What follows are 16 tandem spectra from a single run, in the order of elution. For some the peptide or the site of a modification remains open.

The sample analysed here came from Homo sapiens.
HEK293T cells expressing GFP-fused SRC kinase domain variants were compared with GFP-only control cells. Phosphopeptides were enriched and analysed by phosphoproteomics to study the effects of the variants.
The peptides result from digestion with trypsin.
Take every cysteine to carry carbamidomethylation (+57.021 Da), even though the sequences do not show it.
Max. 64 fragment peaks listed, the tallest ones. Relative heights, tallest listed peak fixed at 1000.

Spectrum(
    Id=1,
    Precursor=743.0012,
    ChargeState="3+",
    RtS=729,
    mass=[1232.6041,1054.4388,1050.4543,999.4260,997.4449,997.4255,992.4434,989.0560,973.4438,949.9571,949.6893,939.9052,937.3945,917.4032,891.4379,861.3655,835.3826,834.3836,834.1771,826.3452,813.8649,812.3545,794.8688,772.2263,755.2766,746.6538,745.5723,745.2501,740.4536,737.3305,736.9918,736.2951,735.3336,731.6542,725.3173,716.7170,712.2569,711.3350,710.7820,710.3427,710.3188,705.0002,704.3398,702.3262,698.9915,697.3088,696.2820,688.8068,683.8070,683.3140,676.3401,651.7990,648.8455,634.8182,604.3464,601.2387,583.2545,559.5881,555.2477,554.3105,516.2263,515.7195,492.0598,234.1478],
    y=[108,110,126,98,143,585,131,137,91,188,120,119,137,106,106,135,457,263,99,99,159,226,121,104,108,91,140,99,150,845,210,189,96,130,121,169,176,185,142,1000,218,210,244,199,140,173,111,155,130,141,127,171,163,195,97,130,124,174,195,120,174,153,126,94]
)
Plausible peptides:
#1 LTRTSGETTQT(ph)HTEPTGDSK 25%
#2 LTRTS(ph)GETTQTHTEPTGDSK 10%
#3 LT(ph)RTSGETTQTHTEPTGDSK 5%
#4 LTRTSGET(ph)TQTHTEPTGDSK 5%
#5 something else 55%
The site of the modification is ambiguous.
Ions assigned under the best match: y2+ +SK 234.1478 | y8+ 834.3836 | b12++ 697.3088 | b14++ +TE 812.3545 | b17++ +PTG 939.9052 | b18++ +D 997.4255 | parent-H3PO4+++ 710.3427 | parent-H2O+++ 736.9918 | parent-NH3+++ 737.3305

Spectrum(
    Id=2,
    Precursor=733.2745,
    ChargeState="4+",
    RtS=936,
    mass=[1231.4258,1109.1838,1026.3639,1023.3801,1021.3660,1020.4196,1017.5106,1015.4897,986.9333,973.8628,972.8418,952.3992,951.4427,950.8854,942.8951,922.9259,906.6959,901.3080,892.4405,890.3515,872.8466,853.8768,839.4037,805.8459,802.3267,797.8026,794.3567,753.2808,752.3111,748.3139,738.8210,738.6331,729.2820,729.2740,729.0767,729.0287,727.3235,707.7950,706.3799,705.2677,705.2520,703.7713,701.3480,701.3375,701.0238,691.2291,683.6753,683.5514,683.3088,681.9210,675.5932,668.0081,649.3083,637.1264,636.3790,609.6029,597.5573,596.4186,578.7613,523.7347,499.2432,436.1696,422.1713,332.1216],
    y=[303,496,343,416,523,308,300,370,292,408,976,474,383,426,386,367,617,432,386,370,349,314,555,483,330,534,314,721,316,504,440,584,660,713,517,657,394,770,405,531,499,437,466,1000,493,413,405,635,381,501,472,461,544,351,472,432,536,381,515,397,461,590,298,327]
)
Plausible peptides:
#1 DRDYSDHPSGGSY(ph)RDSY(ph)ESYGNSR 50%
#2 something else 50%
Ions assigned: y6+ 683.3088 | y16++ 972.8418 | y17++ +P 1021.3660 | y7-H2O+ 794.3567 | b7-H2O++ 436.1696 | parent-NH3++++ 729.0287 | parent-NH3++++ isotope 729.2740 | parent-NH3++++ isotope 729.2820

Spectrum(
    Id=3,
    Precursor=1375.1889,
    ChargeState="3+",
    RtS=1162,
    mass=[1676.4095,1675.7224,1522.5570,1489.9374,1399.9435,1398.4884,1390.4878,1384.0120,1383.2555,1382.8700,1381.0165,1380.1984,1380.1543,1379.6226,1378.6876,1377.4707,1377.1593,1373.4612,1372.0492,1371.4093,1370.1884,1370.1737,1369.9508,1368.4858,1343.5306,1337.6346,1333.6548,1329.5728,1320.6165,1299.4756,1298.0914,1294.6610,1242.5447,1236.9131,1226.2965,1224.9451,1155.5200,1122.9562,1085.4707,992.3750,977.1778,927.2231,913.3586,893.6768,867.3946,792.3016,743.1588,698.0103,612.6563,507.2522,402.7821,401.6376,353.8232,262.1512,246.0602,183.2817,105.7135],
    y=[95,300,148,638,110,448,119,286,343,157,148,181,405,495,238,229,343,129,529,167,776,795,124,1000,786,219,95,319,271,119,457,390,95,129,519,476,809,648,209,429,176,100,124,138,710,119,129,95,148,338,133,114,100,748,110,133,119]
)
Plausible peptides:
#1 LHS(ph)AEQDADDEAADDTDDT(ph)SSVTSSASSTTSSQSGSGTSR 20%
#2 LHS(ph)AEQDADDEAADDT(ph)DDTSSVTSSASSTTSSQSGSGTSR 15%
#3 something else 65%
The site of the modification is ambiguous.
Ions assigned under the best match: y2+ +SR 262.1512 | y5+ +SGT 507.2522 | y12+ 1155.5200 | y13+ +S 1242.5447 | y14+ +S 1329.5728 | y18+ 1675.7224 | y23++ 1122.9562

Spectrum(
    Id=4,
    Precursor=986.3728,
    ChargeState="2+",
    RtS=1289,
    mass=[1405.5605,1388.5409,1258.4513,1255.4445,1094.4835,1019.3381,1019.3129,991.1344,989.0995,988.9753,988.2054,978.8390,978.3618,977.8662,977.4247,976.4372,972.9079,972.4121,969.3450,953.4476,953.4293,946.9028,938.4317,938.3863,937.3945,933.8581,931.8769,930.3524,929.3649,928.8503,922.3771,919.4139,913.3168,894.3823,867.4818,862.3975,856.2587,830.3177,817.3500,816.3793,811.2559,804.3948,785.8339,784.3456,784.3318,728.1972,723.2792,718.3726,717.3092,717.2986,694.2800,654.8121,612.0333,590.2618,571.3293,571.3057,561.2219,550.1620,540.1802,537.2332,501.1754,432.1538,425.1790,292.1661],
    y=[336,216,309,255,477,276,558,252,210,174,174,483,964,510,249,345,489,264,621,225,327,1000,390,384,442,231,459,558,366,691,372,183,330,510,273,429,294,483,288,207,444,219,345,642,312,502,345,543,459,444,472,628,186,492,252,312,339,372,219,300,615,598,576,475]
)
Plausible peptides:
#1 DCEYCQYHVQAQY(ph)K 99%
Chemical formula: C81H115N22O30PS2 | Order taken from the database: C2-E3, Y4-C5, Q10-Y13
Ions assigned: y5+ 717.2986 | y6+ +V 816.3793 | y7+ +H 953.4293 | y11++ 784.3318 | y13++ +CE 928.8503 | b5+ 728.1972 | b6+ +Q 856.2587 | b7+ +Y 1019.3129 | b9+ +HV 1255.4445 | b13++ 913.3168 | y3-NH3+ 501.1754 | y10-NH3++ 694.2800 | b4-H2O+ 550.1620 | parent-H3PO4++ 937.3945 | parent-NH3++ 977.8662 | parent-NH3++ isotope 978.3618

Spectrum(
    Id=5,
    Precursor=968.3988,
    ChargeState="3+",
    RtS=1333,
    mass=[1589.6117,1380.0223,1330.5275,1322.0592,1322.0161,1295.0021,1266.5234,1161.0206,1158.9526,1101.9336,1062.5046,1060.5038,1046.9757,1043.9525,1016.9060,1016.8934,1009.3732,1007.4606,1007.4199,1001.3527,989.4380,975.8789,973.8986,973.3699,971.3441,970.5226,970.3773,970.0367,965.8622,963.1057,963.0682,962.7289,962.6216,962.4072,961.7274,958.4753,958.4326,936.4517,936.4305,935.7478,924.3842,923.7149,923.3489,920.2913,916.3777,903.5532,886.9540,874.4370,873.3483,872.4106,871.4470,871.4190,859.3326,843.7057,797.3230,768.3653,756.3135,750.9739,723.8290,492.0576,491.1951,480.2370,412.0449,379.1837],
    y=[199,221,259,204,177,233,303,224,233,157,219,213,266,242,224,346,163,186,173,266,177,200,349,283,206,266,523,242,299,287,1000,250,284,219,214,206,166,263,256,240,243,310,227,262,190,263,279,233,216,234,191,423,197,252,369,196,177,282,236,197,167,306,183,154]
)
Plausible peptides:
#1 MEIDESNAGSSKEEAGETS(ph)PADESGAPK 40%
#2 MEIDESNAGSSKEEAGET(ph)SPADESGAPK 10%
#3 MEIDESNAGSS(ph)KEEAGETSPADESGAPK 5%
#4 something else 45%
The site of the modification is ambiguous.
Ions assigned under the best match: y9+ 871.4190 | y20++ 1007.4199 | y26++ 1322.0592 | b19++ 1016.8934 | b25++ 1295.0021 | b26++ +A 1330.5275 | y20-H3PO4++ 958.4326 | b18-H2O++ 924.3842 | b26-NH3++ 1322.0161 | parent-H3PO4+++ 935.7478 | parent-H2O+++ 962.4072 | parent-NH3+++ 962.7289

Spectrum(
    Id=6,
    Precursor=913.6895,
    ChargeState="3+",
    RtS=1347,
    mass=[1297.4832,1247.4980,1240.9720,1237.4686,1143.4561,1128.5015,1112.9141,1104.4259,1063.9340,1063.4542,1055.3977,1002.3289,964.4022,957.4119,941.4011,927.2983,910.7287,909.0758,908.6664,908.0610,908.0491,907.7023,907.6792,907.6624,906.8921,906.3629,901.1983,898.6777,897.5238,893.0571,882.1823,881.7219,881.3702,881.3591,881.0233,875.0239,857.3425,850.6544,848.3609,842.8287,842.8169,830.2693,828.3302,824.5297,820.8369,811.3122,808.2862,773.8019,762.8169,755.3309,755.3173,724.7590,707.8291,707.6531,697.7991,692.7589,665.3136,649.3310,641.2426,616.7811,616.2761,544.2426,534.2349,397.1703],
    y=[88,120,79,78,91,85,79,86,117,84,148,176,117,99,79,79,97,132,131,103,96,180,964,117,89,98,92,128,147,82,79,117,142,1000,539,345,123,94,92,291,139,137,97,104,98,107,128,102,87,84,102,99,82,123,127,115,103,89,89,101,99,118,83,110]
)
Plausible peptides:
#1 EEKES(ph)EDKPEIEDVGS(ph)DEEEEK 90%
Chemical formula: C104H165N25O57P2 | Order taken from the database: K3-E6, P9-E10, E12-V14, G15-E18, E19-K22
Ions assigned: y4+ 534.2349 | y8+ 1002.3289 | y14++ 842.8287 | y15++ +K 906.8921 | y16++ +D 964.4022 | y20++ 1240.9720 | b7+ 927.2983 | b8+ +K 1055.3977 | b10++ +PE 641.2426 | b11++ +I 697.7991 | y11-H3PO4+ 1247.4980 | b8-H3PO4+ 957.4119 | b13-NH3++ 811.3122 | parent-H3PO4+++ 881.0233 | parent-H2O+++ 907.6792 | parent-H3PO4+++ isotope 881.3591

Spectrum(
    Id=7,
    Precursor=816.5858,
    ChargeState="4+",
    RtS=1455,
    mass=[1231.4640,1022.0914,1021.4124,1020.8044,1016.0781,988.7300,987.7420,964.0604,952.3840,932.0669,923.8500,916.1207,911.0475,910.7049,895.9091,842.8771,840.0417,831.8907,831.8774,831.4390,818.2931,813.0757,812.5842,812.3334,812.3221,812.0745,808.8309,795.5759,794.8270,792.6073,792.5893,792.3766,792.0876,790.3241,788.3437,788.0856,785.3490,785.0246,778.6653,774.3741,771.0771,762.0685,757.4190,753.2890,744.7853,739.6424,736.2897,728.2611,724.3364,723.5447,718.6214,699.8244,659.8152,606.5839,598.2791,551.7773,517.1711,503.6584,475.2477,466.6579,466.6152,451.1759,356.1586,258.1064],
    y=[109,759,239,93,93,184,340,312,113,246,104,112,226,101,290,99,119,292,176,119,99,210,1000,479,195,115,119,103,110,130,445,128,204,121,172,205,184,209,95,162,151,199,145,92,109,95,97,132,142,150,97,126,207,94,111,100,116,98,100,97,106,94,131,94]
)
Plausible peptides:
#1 S(ph)NTACDGDKESEVEDVETDSGNSPEDLRK 35%
#2 SNTACDGDKES(ph)EVEDVETDSGNSPEDLRK 15%
#3 SNT(ph)ACDGDKESEVEDVETDSGNSPEDLRK 5%
#4 something else 45%
The site of the modification is ambiguous.
Ions assigned under the best match: y6+ 757.4190 | y10++ 551.7773 | y12++ +TD 659.8152 | y13++ +E 724.3364 | y16++ +EDV 895.9091 | b4-H3PO4+ 356.1586 | b13-H2O++ 728.2611 | parent-H3PO4++++ 792.0876 | parent-H2O++++ 812.0745 | parent-NH3++++ 812.3334 | parent-H2O++++ isotope 812.3221 | parent-NH3++++ isotope 812.5842

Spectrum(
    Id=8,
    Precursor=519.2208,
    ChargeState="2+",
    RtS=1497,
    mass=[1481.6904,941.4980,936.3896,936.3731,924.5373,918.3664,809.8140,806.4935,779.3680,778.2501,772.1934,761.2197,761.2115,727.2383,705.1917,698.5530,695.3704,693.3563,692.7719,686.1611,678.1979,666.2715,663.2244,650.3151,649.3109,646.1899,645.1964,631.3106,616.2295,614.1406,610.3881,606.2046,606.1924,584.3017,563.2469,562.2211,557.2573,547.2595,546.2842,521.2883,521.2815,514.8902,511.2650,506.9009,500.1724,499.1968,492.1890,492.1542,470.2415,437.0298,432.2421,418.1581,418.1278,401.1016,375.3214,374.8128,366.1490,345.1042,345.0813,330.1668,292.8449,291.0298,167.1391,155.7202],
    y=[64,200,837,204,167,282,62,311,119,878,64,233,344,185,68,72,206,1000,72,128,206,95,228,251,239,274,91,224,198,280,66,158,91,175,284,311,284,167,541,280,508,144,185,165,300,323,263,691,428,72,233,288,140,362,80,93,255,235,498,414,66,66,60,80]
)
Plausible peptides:
#1 TY(ph)FNGDLK 99%
Chemical formula: C44H65N10O17P | Order taken from the database: L7-K8
Ions assigned: y4+ 432.2421 | y5+ +N 546.2842 | y6+ +F 693.3563 | y7+ +Y(ph) 936.3896 | b2+ +TY(ph) 345.0813 | b3+ +F 492.1542 | b4+ +N 606.1924 | b5+ +G 663.2244 | b6+ +D 778.2501 | y7-H2O+ 918.3664 | b5-H2O+ 645.1964 | b5-NH3+ 646.1899 | b6-NH3+ 761.2197 | parent-H3PO4++ 470.2415

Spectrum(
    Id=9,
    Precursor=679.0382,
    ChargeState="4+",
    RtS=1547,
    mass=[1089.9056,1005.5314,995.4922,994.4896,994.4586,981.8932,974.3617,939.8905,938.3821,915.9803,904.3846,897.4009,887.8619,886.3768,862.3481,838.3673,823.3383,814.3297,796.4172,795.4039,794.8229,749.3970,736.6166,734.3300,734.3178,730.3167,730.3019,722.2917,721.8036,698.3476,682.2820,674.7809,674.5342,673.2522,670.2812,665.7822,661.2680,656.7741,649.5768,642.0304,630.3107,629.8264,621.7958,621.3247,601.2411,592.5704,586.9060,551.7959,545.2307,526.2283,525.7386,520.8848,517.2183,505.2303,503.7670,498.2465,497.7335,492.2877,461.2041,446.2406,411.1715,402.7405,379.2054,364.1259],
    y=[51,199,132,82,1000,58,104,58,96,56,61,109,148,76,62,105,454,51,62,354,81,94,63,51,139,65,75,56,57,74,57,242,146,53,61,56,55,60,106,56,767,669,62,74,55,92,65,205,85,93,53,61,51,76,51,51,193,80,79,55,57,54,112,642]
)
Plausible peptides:
#1 QVQHEESTEGEADHSGY(ph)AGELGFR 90%
Chemical formula: C110H162N33O46P | Order taken from the database: V2-E6, A12-Y17, A18-G19, G22-R24
Ions assigned: y3+ +GFR 379.2054 | y4+ +L 492.2877 | y5+ +E 621.3247 | y7+ +AG 749.3970 | y13++ 730.3019 | y14++ +E 794.8229 | y15++ +G 823.3383 | y16++ +E 887.8619 | y17++ +T 938.3821 | y18++ +S 981.8932 | y23+++ 862.3481 | b7+ 838.3673 | y13-NH3++ 721.8036 | y15-H2O++ 814.3297 | b6-NH3+ 734.3178 | b7-NH3++ 411.1715 | b8-H2O++ 461.2041 | b9-NH3++ 526.2283 | b17-NH3++ 974.3617 | parent-H2O++++ 674.5342 | parent-NH3++++ 674.7809

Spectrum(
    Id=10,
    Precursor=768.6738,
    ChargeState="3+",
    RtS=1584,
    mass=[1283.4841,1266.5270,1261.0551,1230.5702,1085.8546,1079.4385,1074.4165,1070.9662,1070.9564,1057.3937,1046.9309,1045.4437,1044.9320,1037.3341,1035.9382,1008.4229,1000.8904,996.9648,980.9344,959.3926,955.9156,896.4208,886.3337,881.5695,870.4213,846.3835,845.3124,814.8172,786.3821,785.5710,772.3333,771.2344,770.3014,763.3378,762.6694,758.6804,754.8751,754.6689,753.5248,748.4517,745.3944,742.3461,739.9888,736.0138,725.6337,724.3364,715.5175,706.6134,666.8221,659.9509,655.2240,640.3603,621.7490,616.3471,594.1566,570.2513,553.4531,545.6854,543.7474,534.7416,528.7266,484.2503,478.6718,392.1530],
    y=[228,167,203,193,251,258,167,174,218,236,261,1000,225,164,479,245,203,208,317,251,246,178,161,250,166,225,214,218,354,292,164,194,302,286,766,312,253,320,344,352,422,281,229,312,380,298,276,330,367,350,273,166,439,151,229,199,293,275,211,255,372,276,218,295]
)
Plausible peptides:
#1 SKEEY(ph)QQTWYHEGPNSLK 60%
#2 something else 40%
Ions assigned: y10+ 1230.5702 | y16++ 1044.9320 | b6+ 845.3124 | b8+ +QT 1074.4165 | b17++ 1079.4385 | y16-H2O++ 1035.9382 | b7-NH3++ 478.6718 | b8-NH3+ 1057.3937 | b9-H2O++ 621.7490 | b17-NH3++ 1070.9564 | parent-H3PO4+++ 736.0138 | parent-H2O+++ 762.6694

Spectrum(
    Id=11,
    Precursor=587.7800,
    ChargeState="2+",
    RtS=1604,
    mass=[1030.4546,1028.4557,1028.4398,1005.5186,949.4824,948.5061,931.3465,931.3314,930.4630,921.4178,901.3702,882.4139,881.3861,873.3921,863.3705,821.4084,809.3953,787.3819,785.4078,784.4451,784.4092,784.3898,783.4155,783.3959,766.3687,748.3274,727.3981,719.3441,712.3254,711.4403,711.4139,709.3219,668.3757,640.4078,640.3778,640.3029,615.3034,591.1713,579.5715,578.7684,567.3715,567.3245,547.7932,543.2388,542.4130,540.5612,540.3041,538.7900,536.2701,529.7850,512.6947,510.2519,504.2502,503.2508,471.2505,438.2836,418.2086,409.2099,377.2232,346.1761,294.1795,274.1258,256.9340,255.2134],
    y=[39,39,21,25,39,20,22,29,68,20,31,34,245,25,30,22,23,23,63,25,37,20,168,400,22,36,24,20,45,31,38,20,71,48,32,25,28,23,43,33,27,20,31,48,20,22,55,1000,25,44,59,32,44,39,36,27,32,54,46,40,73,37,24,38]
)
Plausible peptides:
#1 VRLS(ph)ETDFK 98%
Chemical formula: C48H80N13O19P | Order taken from the database: V1-E5
Ions assigned: y2+ +FK 294.1795 | y3+ +D 409.2099 | y4+ +T 510.2519 | b7+ 881.3861 | b8+ +F 1028.4398 | y7-H3PO4+ 821.4084 | y7-H2O+ 901.3702 | b4-H3PO4+ 438.2836 | b5-H3PO4+ 567.3245 | b6-H3PO4+ 668.3757 | b6-H2O+ 748.3274 | b7-H3PO4+ 783.3959 | b7-H2O+ 863.3705 | b8-H3PO4+ 930.4630 | parent-H3PO4++ 538.7900 | parent-H2O++ 578.7684

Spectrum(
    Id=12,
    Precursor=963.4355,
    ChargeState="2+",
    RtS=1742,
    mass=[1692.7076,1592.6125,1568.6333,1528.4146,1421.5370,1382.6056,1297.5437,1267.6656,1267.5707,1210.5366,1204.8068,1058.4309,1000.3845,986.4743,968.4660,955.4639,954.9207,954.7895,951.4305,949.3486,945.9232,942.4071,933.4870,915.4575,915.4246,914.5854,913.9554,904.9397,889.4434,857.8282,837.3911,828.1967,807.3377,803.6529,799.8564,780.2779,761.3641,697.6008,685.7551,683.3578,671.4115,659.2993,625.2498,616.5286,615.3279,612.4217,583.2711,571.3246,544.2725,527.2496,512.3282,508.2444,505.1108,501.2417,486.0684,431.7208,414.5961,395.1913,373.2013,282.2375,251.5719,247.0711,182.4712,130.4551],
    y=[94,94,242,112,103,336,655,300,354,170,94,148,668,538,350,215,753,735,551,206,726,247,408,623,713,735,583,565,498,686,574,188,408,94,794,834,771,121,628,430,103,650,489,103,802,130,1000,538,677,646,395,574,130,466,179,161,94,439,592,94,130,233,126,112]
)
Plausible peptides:
#1 ASIANSDGPTAGSQT(ph)PPFK 55%
#2 something else 45%
Ions assigned: y12+ 1267.5707 | y13+ +D 1382.6056 | b6+ 544.2725 | b7+ +D 659.2993 | y5-H3PO4+ 571.3246 | b6-NH3+ 527.2496 | parent-NH3++ 954.9207

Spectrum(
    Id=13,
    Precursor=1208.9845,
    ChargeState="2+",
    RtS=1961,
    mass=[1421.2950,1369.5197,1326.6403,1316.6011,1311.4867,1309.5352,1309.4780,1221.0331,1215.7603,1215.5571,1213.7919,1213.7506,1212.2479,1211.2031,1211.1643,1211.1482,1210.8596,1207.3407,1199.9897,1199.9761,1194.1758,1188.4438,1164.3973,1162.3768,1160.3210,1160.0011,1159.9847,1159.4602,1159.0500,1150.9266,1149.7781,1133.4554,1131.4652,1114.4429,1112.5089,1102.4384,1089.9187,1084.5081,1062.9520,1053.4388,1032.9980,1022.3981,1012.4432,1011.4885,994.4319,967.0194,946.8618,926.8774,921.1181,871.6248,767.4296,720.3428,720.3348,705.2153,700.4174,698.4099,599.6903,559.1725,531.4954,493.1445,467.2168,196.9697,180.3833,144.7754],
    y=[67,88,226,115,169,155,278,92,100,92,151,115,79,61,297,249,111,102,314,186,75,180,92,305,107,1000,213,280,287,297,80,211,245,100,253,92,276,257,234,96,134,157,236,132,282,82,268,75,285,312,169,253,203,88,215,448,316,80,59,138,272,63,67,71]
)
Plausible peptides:
#1 KDIEVLS(ph)EDT(ph)DYEEDEVTK 75%
#2 KDIEVLS(ph)EDTDY(ph)EEDEVTK 10%
The site of the modification is ambiguous.
Ions assigned under the best match: y6+ 720.3428 | y8+ +YE 1012.4432 | b6+ 698.4099 | b8+ +S(ph)E 994.4319 | b7-H3PO4+ 767.4296 | b9-H3PO4+ 1011.4885 | parent-H3PO4++ 1160.0011 | parent-H2O++ 1199.9761

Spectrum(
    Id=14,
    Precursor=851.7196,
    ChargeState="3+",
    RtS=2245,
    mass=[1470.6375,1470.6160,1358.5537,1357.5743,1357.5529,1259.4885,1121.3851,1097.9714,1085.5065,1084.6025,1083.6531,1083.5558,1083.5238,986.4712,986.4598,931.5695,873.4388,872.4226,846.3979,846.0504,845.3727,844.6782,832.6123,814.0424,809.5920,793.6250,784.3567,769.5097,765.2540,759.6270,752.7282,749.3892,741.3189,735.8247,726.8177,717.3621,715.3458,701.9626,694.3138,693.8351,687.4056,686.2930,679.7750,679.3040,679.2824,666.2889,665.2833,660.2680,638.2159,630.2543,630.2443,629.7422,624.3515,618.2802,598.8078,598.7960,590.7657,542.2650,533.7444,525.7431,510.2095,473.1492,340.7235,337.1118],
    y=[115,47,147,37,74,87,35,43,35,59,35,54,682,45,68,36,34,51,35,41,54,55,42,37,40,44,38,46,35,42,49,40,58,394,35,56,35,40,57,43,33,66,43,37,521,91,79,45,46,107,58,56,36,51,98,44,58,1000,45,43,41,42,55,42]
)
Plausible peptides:
#1 IIDKEGDDY(ph)EVIPNSNFYVSR 90%
Chemical formula: C110H166N27O41P | Order taken from the database: I1-E10, S15-R21
Ions assigned: y7+ 872.4226 | y8+ +N 986.4712 | y9+ +P 1083.5238 | y9++ 542.2650 | y10++ +I 598.8078 | b10++ 629.7422 | b11+ +V 1357.5529 | b11++ 679.2824 | b12+ +I 1470.6375 | b12++ 735.8247 | b13++ +P 784.3567 | y18-NH3++ 1097.9714 | b12-H2O++ 726.8177 | parent-NH3+++ 846.0504 | b10++ isotope 630.2443

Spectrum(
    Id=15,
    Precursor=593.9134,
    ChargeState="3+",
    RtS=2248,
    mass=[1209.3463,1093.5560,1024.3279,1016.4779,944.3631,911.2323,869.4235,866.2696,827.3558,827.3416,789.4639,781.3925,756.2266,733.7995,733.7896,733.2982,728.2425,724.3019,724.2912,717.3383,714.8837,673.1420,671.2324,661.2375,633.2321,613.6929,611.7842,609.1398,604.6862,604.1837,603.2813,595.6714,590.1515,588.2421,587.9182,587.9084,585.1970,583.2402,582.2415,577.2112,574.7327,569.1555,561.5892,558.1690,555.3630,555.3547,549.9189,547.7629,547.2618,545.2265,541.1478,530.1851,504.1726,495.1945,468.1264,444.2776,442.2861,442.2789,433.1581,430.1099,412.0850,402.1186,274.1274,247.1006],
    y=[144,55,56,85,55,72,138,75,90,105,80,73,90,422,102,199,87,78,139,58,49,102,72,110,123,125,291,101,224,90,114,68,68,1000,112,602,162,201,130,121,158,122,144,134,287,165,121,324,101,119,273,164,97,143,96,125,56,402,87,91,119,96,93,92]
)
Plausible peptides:
#1 QWY(ph)ESHY(ph)ALPLGR 98%
Chemical formula: C76H108N20O26P2 | Order taken from the database: Q1-W2, S5-H6, Y7-A8, P10-R13
Ions assigned: y4+ 442.2789 | y5+ +L 555.3630 | y7+ +Y(ph)A 869.4235 | y9++ +SH 547.2618 | y10++ +E 611.7842 | y11++ +Y(ph) 733.2982 | b3+ +QWY(ph) 558.1690 | y10-NH3++ 603.2813 | y11-H2O++ 724.2912 | b3-NH3+ 541.1478 | b5-H2O+ 756.2266 | b7-NH3++ 569.1555 | b8-H2O++ 604.1837 | b8-NH3++ 604.6862 | a3+ 530.1851 | parent-H2O+++ 587.9084 | parent-NH3+++ 588.2421 | internal SHY(ph) 468.1264

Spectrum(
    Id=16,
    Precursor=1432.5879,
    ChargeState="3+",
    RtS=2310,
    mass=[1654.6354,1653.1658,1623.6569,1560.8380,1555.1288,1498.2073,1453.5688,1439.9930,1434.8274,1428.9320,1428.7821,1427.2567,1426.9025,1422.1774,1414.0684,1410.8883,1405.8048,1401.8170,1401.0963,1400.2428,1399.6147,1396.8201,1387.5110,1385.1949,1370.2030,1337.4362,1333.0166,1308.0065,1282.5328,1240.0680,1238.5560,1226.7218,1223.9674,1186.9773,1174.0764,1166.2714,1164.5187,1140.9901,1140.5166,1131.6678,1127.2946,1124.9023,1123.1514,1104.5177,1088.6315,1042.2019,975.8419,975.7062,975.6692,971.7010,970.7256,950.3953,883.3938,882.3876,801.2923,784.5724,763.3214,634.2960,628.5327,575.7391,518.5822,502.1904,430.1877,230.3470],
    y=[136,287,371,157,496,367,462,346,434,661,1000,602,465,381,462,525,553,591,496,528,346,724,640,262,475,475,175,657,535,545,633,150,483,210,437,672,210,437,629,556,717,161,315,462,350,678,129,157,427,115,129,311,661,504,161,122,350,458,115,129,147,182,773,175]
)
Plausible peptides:
#1 LSSSEETESTQCCPGS(ph)PVAQTESPCDLSSIVEEENTDR 20%
#2 LSSSEETEST(ph)QCCPGSPVAQTESPCDLSSIVEEENTDR 10%
#3 LSSS(ph)EETESTQCCPGSPVAQTESPCDLSSIVEEENTDR 5%
#4 LSS(ph)SEETESTQCCPGSPVAQTESPCDLSSIVEEENTDR 5%
#5 something else 60%
The site of the modification is ambiguous.
Ions assigned under the best match: y6+ 763.3214 | y9+ +IVE 1104.5177 | y15++ 882.3876 | y20++ 1140.5166 | y22++ +PV 1238.5560 | b9+ 950.3953 | parent-NH3+++ 1426.9025